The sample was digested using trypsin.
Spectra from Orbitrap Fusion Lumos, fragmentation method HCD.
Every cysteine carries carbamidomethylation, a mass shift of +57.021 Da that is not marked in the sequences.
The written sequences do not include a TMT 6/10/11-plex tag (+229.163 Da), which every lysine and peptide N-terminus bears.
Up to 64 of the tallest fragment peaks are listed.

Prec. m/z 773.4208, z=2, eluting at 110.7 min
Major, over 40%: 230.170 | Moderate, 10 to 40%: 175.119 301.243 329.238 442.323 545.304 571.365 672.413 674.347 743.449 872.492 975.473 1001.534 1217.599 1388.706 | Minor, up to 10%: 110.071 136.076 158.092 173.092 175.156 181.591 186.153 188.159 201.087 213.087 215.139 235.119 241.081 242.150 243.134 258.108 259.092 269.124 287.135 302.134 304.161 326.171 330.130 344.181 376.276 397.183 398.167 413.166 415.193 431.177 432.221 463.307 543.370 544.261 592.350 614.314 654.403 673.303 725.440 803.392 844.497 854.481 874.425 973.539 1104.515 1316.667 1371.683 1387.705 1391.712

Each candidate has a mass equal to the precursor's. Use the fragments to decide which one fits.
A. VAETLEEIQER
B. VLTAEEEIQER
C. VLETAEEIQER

Candidate C. Compare the matched b and y ions: 11 for A, 14 for B and 17 for C.

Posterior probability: 0.99
Fragment annotation:
158.09 y1-17
173.09 internal TA
175.12 y1
201.09 internal AE
215.14 internal LE-28
230.17 intact tag
241.08 internal EE-18
242.15 internal IQ
243.13 internal LE
258.11 internal QE
259.09 internal EE
287.14 y2-17
301.24 a1
302.13 internal ETA
304.16 y2
326.17 internal LET-18
329.24 b1
330.13 internal AEE
344.18 internal LET
415.19 y3-17
431.18 internal ETAE
432.22 y3
442.32 b2
543.37 a3
545.30 y4
571.37 b3
654.40 b4-18
672.41 b4
674.35 y5
725.44 b5-18
743.45 b5
803.39 y6
844.50 a6
854.48 b6-18
872.49 b6
874.43 y7
973.54 a7
975.47 y8
1001.53 b7
1104.52 y9
1217.60 y10